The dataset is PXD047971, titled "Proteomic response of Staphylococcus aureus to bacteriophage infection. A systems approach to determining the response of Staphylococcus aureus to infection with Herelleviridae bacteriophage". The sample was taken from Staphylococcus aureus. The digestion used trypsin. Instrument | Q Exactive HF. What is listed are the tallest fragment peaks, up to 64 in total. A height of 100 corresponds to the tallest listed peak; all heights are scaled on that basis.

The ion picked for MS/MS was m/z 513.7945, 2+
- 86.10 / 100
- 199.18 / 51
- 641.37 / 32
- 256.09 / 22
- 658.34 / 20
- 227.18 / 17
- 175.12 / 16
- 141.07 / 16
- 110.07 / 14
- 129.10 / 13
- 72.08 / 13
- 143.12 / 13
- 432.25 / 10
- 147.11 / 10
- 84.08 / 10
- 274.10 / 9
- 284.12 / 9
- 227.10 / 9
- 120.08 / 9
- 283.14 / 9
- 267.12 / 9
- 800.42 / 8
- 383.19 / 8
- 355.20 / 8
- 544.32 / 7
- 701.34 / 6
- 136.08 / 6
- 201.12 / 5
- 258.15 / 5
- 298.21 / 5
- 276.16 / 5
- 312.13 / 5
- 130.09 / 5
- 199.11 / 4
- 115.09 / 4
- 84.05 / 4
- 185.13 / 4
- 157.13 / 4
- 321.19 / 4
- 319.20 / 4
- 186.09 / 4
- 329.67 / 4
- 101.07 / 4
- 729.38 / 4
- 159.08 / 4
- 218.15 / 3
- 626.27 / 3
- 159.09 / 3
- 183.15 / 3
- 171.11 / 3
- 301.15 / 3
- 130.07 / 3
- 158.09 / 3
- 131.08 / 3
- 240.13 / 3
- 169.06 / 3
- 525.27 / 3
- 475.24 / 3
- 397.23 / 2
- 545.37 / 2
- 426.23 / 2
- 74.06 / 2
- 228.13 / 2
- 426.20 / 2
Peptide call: LIAAPEGVEK
Reliability: almost certain
Intensity explained: 56%; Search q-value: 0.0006; Observed mass: 1025.574 Da; Stretches of unproven order: P5-E6, G7-V8
Ion assignments:
- 86.10 / 100 (Imm-L/I)
- 199.18 / 51 (a2+)
- 641.37 / 32 (?)
- 256.09 / 22 (?)
- 658.34 / 20 (y6+)
- 227.18 / 17 (b2+)
- 175.12 / 16 (?)
- 141.07 / 16 (?)
- 110.07 / 14 (?)
- 129.10 / 13 (y1-H2O+)
- 72.08 / 13 (Imm-V)
- 143.12 / 13 (?)
- 432.25 / 10 (y4+)
- 147.11 / 10 (y1+)
- 84.08 / 10 (Imm-K-NH3)
- 274.10 / 9 (?)
- 284.12 / 9 (int(PEG))
- 227.10 / 9 (int(PE))
- 120.08 / 9 (?)
- 283.14 / 9 (?)
- 267.12 / 9 (?)
- 800.42 / 8 (y8+)
- 383.19 / 8 (int(PEGV))
- 355.20 / 8 (?)
- 544.32 / 7 (?)
- 701.34 / 6 (?)
- 136.08 / 6 (?)
- 201.12 / 5 (?)
- 258.15 / 5 (y2-H2O+)
- 298.21 / 5 (b3+)
- 276.16 / 5 (y2+)
- 312.13 / 5 (?)
- 130.09 / 5 (y1-NH3+)
- 199.11 / 4 (int(PE-CO))
- 115.09 / 4 (?)
- 84.05 / 4 (Imm-E-H2O)
- 185.13 / 4 (int(IA))
- 157.13 / 4 (int(IA-CO))
- 321.19 / 4 (?)
- 319.20 / 4 (?)
- 186.09 / 4 (?)
- 329.67 / 4 (y6++)
- 101.07 / 4 (?)
- 729.38 / 4 (y7+)
- 159.08 / 4 (?)
- 218.15 / 3 (?)
- 626.27 / 3 (?)
- 159.09 / 3 (?)
- 183.15 / 3 (?)
- 171.11 / 3 (?)
- 301.15 / 3 (?)
- 130.07 / 3 (?)
- 158.09 / 3 (?)
- 131.08 / 3 (?)
- 240.13 / 3 (int(AAP))
- 169.06 / 3 (?)
- 525.27 / 3 (?)
- 475.24 / 3 (?)
- 397.23 / 2 (?)
- 545.37 / 2 (?)
- 426.23 / 2 (?)
- 74.06 / 2 (?)
- 228.13 / 2 (?)
- 426.20 / 2 (?)